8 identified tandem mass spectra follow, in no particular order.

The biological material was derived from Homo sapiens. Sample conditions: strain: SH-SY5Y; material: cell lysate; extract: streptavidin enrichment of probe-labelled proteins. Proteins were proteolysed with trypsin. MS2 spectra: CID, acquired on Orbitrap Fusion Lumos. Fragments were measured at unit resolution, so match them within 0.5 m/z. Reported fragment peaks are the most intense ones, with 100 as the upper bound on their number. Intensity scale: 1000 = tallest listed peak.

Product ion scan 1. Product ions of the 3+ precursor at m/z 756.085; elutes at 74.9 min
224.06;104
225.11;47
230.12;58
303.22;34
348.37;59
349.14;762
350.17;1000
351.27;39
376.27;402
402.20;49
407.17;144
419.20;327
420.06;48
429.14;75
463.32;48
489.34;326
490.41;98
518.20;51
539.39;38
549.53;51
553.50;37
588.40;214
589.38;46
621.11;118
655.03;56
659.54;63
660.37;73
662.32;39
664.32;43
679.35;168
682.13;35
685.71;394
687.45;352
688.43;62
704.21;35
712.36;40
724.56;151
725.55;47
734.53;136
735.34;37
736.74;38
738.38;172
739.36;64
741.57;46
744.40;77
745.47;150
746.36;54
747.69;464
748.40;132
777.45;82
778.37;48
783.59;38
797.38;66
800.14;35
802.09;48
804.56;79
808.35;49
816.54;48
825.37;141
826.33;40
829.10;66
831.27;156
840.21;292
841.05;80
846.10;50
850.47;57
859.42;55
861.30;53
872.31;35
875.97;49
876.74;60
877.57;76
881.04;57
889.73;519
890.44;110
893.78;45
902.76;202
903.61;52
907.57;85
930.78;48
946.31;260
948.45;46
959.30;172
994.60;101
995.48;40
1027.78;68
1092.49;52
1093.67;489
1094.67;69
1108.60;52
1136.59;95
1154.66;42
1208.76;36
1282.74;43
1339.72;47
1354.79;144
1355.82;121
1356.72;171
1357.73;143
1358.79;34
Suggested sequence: VIHLSNLPHSGYSDSAVLK(+229.16)
Est. probability: 0.99
Other contenders: -
Elemental formula: C99[13C]4H165N26[15N]O30
Monoisotopic mass: 2265.2320 Da
Matched intensity: 39%
Organism: Homo sapiens
Ion assignments: b3+ 350.17 | b3+ isotope 351.27 | y1+ 376.27 | b4+ 463.32 | y2+ 489.34 | y2+ isotope 490.41 | y3+ 588.40 | y3+ isotope 589.38 | y4+ 659.54 | b6+ 664.32 | y17+++ 685.71 | y12++ 745.47 | b7+ 777.45 | b7+ isotope 778.37 | y13++ 802.09 | b15++ 804.56 | b16-H2O++ or b16-NH3++ 831.27 | b16++ 840.21 | b17++ 889.73 | y15++ 902.76 | b18++ 946.31 | y7+ 948.45 | y16++ 959.30

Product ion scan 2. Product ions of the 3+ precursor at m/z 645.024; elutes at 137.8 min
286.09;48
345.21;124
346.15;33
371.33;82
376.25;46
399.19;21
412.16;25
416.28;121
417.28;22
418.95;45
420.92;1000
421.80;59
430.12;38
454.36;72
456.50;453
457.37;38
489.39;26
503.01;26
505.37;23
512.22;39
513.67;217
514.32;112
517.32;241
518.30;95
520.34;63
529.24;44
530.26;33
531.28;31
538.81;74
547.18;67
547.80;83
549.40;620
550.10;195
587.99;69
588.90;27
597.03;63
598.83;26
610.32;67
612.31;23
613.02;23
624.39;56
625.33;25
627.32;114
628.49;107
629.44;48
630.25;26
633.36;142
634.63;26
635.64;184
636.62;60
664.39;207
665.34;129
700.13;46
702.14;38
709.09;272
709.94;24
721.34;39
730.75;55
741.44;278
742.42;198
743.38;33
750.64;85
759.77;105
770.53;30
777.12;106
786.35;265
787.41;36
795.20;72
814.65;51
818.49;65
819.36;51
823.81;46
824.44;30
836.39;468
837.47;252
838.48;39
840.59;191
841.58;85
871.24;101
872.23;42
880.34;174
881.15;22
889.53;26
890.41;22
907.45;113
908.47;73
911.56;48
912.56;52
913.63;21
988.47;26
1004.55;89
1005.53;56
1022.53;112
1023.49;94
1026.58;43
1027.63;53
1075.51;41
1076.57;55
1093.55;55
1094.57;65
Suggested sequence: (+229.16)-AIDVLVADAN(+0.98)GFTAGLR
Est. probability: 0.98
Other contenders: -
Elemental formula: C83[13C]4H142N21[15N]O27
Monoisotopic mass: 1932.0519 Da
Matched intensity: 56%
Organism: Homo sapiens
Ion assignments: y3+ 345.21 | y4+ 416.28 | y4+ isotope 417.28 | b6++ 420.92 | b7++ 456.50 | b8++ 513.67 | y5+ 517.32 | y5+ isotope 518.30 | b3+ 529.24 | b9++ 549.40 | b11++ 635.64 | y6+ 664.39 | b12++ 709.09 | y7+ 721.34 | b5+ 741.44 | b13-H2O++ 750.64 | y8+ 836.39 | y8+ isotope 837.47 | b6+ 840.59 | b6+ isotope 841.58 | b16++ 880.34 | y9+ 907.45 | y9+ isotope 908.47 | b7+ 911.56 | y10+ 1022.53 | b8+ 1026.58 | y11+ 1093.55

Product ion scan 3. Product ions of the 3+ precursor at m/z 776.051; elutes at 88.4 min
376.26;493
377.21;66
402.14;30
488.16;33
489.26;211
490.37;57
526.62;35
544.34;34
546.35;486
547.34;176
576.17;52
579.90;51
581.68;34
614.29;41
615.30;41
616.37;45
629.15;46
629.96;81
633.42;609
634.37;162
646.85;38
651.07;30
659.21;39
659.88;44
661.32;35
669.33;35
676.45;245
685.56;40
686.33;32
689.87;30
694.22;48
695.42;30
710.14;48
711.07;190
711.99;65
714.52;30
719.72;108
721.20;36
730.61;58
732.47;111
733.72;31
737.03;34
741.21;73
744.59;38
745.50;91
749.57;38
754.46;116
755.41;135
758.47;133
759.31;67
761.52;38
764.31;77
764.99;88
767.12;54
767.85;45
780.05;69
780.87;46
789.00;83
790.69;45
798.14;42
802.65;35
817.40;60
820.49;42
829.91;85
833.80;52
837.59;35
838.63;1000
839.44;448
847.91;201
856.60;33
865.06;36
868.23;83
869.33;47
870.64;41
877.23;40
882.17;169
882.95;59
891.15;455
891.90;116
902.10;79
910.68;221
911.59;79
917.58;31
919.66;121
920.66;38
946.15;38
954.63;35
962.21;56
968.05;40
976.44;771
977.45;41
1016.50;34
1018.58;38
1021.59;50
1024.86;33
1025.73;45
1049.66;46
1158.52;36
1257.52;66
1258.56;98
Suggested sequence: IQC(+57.02)PNQGC(+57.02)EAVYSSVSGLK(+229.16)
Est. probability: 0.99
Other contenders: -
Elemental formula: C95[13C]4H161N26[15N]O33S2
Monoisotopic mass: 2325.1296 Da
Matched intensity: 52%
Organism: Homo sapiens
Ion assignments: y1+ 376.26 | y1+ isotope 377.21 | b3+ 402.14 | y2+ 489.26 | y2+ isotope 490.37 | y3+ 546.35 | y3+ isotope 547.34 | y4+ 633.42 | y4+ isotope 634.37 | b12++ 711.07 | y5+ 732.47 | b13-H2O++ 745.50 | b13++ 754.46 | y12++ 764.99 | b14-H2O++ 789.00 | b15-H2O++ 838.63 | b16++ 891.15 | b17++ 919.66 | b18++ 976.44 | b10+ 1158.52 | b11+ 1257.52

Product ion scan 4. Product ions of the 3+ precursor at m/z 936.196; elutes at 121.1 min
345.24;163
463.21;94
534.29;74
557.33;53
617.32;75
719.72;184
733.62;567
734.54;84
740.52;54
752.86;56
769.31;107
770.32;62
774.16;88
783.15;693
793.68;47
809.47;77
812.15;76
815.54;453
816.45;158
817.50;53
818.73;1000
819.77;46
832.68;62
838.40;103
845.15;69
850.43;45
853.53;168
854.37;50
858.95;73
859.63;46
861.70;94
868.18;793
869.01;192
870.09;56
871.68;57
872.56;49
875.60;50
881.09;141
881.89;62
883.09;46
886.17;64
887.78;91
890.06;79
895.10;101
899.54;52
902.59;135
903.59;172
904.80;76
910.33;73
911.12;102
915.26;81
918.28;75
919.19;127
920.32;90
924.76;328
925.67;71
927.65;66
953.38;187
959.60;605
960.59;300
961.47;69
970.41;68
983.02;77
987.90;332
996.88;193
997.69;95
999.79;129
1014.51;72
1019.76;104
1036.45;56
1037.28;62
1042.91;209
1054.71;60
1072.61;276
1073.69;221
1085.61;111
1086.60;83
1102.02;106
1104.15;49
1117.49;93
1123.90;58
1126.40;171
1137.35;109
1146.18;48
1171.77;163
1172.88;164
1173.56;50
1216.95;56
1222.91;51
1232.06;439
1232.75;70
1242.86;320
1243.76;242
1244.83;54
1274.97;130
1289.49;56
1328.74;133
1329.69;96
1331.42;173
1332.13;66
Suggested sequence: (+229.16)-N(+0.98)GVALTALDQDHVAVLGSPLAASK(+229.16)
Est. probability: 0.90
Other contenders: -
Elemental formula: C118[13C]8H210N30[15N]2O39
Monoisotopic mass: 2805.5642 Da
Matched intensity: 60%
Organism: Homo sapiens
Ion assignments: b1+ 345.24 | y2+ 463.21 | y3+ 534.29 | b12++ 733.62 | b13-H2O++ 774.16 | b13++ 783.15 | y6+ 815.54 | y6+ isotope 816.45 | b14++ 818.73 | y15++ 861.70 | b15++ 868.18 | y7+ 902.59 | y16++ 919.19 | b16++ 924.76 | b17++ 953.38 | y8+ 959.60 | y8+ isotope 960.59 | b18++ 996.88 | y9-H2O+ 1054.71 | y9+ 1072.61 | y9+ isotope 1073.69 | b9+ 1085.61 | b9+ isotope 1086.60 | b20++ 1102.02 | b21++ 1137.35 | y10+ 1171.77 | b22++ 1172.88 | y23++ 1232.06 | y11+ 1242.86 | y11+ isotope 1243.76 | b11+ 1328.74 | b11+ isotope 1329.69

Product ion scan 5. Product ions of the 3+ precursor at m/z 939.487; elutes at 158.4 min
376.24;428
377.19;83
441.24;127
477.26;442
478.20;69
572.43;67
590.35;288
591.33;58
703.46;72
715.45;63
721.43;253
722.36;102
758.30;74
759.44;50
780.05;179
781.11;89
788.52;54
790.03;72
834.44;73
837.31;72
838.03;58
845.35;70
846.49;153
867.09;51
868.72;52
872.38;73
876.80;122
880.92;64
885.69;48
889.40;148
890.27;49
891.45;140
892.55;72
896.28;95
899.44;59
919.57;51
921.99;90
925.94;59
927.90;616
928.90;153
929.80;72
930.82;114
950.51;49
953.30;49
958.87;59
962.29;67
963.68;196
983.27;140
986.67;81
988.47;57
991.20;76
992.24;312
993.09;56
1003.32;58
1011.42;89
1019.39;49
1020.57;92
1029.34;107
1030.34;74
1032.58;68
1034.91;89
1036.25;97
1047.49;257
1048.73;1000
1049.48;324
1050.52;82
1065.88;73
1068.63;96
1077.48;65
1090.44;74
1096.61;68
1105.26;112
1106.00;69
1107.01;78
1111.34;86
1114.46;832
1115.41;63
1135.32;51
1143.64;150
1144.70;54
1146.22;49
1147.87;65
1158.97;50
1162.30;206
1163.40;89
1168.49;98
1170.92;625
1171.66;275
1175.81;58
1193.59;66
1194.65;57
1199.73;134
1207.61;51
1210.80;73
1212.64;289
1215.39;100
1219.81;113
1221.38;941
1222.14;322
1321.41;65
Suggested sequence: TVDGMQQEGTPYTGILYAGIMLTK(+229.16)
Est. probability: 0.90
Other contenders: -
Elemental formula: C122[13C]4H203N28[15N]O39S2
Monoisotopic mass: 2815.4339 Da
Matched intensity: 51%
Organism: Homo sapiens
Ion assignments: y1+ 376.24 | y1+ isotope 377.19 | y2+ 477.26 | y2+ isotope 478.20 | y3+ 590.35 | y3+ isotope 591.33 | y4-H2O+ 703.46 | y4+ 721.43 | y4+ isotope 722.36 | y5+ 834.44 | b16++ 846.49 | b8+ 889.40 | b8+ isotope 890.27 | y6+ 891.45 | y6+ isotope 892.55 | b17++ 927.90 | b18++ 963.68 | b19++ 992.24 | y17++ or b10-H2O+ 1029.34 | b10+ 1047.49 | b20++ 1048.73 | b21++ 1114.46 | b22++ 1170.92 | b23++ 1221.38

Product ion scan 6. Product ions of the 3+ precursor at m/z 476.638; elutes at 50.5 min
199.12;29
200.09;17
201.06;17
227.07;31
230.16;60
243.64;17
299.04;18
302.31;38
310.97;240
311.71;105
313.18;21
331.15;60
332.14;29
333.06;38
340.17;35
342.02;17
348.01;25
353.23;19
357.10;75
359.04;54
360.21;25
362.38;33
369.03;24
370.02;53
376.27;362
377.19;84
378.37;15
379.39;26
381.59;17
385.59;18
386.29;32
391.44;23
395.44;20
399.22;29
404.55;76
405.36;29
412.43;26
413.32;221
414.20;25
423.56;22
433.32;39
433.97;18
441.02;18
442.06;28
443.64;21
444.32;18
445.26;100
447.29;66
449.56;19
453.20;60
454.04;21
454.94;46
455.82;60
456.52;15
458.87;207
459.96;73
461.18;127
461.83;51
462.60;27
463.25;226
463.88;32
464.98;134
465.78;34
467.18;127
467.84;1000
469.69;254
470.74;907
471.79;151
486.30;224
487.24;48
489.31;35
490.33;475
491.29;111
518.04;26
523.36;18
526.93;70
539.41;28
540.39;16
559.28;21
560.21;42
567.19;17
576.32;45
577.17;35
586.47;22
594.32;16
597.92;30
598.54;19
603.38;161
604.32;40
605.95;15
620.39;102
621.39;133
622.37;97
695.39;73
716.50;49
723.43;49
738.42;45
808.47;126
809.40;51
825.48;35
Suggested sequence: QK(+229.16)PELLNK(+229.16)
Est. probability: 0.98
Other contenders: -
Elemental formula: C59[13C]8H116N14[15N]2O17
Monoisotopic mass: 1426.8913 Da
Matched intensity: 36%
Organism: Homo sapiens
Ion assignments: y1+ 376.27 | y1+ isotope 377.19 | b5++ 413.32 | b6++ 469.69 | precursor-H2O+++ 470.74 | b2+ 486.30 | b2+ isotope 487.24 | y2+ 490.33 | y2+ isotope 491.29 | y3+ 603.38 | y3+ isotope 604.32 | y4+ 716.50 | b5+ 825.48

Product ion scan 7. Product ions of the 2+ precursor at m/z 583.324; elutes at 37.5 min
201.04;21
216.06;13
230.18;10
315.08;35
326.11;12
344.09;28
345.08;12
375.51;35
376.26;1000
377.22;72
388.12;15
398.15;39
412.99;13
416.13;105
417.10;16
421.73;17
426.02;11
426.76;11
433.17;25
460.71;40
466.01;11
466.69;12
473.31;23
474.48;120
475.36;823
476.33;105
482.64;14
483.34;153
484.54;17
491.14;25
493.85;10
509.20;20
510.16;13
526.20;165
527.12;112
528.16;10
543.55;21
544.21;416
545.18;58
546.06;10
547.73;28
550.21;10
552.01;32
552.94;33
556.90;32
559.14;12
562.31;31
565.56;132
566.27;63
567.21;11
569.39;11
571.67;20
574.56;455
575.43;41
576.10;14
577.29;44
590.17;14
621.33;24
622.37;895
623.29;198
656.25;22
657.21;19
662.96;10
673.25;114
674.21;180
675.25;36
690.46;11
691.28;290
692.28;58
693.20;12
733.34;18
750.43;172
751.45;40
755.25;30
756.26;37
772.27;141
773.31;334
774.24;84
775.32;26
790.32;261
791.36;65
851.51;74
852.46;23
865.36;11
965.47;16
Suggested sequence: AENTQFVK(+229.16)
Est. probability: 0.99
Other contenders: -
Elemental formula: C49[13C]4H85N12[15N]O16
Monoisotopic mass: 1164.6342 Da
Matched intensity: 83%
Organism: Homo sapiens
Ion assignments: b2+ 201.04 | b3+ 315.08 | y1+ 376.26 | y1+ isotope 377.22 | b4-H2O+ 398.15 | b4+ 416.13 | b4+ isotope 417.10 | y6-H2O++ 474.48 | y2+ 475.36 | y2+ isotope 476.33 | y6++ 483.34 | b5-H2O+ 526.20 | b5+ 544.21 | b5+ isotope 545.18 | precursor-H2O++ 574.56 | y3+ 622.37 | y3+ isotope 623.29 | b6-H2O+ 673.25 | b6-NH3+ 674.21 | b6-NH3+ isotope 675.25 | b6+ 691.28 | b6+ isotope 692.28 | y4+ 750.43 | y4+ isotope 751.45 | b7-H2O+ 772.27 | b7-NH3+ 773.31 | b7-NH3+ isotope 774.24 | b7+ 790.32 | b7+ isotope 791.36 | y5+ 851.51 | y5+ isotope 852.46

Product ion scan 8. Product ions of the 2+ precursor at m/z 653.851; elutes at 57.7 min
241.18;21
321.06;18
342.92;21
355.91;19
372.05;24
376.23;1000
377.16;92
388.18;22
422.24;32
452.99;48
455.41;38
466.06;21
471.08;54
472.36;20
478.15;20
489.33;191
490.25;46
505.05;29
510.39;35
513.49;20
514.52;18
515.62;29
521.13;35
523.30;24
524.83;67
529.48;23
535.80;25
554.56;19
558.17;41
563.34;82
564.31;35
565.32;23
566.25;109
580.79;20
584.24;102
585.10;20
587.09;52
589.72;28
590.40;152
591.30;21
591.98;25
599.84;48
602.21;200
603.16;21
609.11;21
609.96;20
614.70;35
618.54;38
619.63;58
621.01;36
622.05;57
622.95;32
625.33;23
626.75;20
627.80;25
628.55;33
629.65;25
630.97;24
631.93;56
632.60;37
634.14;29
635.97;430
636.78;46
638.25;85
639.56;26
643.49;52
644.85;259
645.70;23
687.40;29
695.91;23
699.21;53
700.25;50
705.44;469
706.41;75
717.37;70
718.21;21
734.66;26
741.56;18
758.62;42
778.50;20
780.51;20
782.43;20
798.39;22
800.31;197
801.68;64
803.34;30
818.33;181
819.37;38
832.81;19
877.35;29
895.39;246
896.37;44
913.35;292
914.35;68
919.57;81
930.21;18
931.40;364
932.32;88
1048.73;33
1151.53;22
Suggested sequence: EEETLDTIK(+229.16)
Est. probability: 0.99
Other contenders: -
Elemental formula: C53[13C]4H96N11[15N]O22
Monoisotopic mass: 1305.6867 Da
Matched intensity: 58%
Ion assignments: y1+ 376.23 | y1+ isotope 377.16 | b3+ 388.18 | b4-H2O+ 471.08 | y2+ 489.33 | y2+ isotope 490.25 | b5-H2O+ 584.24 | b5-H2O+ isotope 585.10 | y3+ 590.40 | y3+ isotope 591.30 | b5+ 602.21 | b5+ isotope 603.16 | precursor-H2O++ 644.85 | y4-H2O+ 687.40 | b6-H2O+ 699.21 | y4+ 705.44 | y4+ isotope 706.41 | b6+ 717.37 | b6+ isotope 718.21 | b7-H2O+ 800.31 | b7+ 818.33 | b7+ isotope 819.37 | b8-H2O+ 913.35 | b8-H2O+ isotope 914.35 | y6+ 919.57 | b8+ 931.40 | b8+ isotope 932.32